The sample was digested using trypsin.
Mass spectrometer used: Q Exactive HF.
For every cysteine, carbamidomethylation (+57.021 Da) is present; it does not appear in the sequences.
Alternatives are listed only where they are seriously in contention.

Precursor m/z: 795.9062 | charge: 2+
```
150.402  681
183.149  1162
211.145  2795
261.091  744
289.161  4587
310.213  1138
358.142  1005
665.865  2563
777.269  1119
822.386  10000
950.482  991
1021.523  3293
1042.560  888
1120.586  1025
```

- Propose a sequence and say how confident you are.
  MEPLVAKPHSPDNR
Confidence: 99%

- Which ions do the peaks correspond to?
  289.161: y2, 822.386: y7, 950.482: y8, 1021.523: y9, 1120.586: y10, 665.865: y12^2, 261.091: b2, 358.142: b3, 183.149: int PL-28, 211.145: int PL, 310.213: int PLV

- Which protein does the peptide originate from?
  3-isopropylmalate dehydratase (KK1_023173, A0A151T120), residues 270 to 283.

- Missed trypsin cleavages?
  The peptide contains none.